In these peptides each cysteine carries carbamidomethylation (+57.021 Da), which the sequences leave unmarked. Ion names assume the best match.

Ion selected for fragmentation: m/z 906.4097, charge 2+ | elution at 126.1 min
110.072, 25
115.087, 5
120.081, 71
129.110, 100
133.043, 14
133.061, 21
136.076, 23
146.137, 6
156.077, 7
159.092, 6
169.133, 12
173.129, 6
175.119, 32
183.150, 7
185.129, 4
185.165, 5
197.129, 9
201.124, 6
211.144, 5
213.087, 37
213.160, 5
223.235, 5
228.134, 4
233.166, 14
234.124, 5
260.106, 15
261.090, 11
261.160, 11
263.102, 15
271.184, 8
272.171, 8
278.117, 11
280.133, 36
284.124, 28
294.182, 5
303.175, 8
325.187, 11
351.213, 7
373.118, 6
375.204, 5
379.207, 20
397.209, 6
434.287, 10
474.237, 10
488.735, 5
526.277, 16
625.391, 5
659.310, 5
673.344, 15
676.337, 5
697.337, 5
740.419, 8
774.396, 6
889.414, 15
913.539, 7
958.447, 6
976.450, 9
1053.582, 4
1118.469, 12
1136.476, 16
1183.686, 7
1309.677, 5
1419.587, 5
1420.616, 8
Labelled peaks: y1+ 133.061 | y2+ 280.133 | y6+ 676.337 | b4+ 379.207 | b5+ 526.277 | b6+ 673.344 | b7+ 774.396 | b8+ 889.414 | b9+ 976.450 | b9++ 488.735 | b10+ 1136.476 | b13+ 1419.587 | y2-NH3+ 263.102 | y3-H2O+ 375.204 | y6-NH3+ 659.310 | b9-H2O+ 958.447 | b10-H2O+ 1118.469 | a2+ 115.087 | a4+ 351.213 | int PDA 284.124 | int CPD 373.118 | int PDAL 397.209 | Imm-H 110.072 | Imm-F 120.081 | Imm-C(cam) 133.043
Proposed peptide: AAHVFFTDSCPDALFN, 99%
Modifications: only the fixed ones
Theoretical neutral mass: 1810.7985 Da
Precursor mass error: +3.5 ppm
Matched intensity: 45%
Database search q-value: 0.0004
Source protein: Syntaxin-binding protein 1 (STXBP1, P61764)
Residues: 101-116
Species: Homo sapiens
Residues the ladder does not order: A1-V4, P11-A13

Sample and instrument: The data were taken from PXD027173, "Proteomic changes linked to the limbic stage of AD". Sample organism: Homo sapiens. Sample details: material: brain tissue, entorhinal cortex; clinical group: Alzheimer's disease (Braak stage III-IV); extract: NAS-d3 chemical acetylation, unenriched peptides (global proteome and acetylome). The proteins had been digested by trypsin. The instrument in this experiment was Q Exactive HF; ions were fragmented by HCD.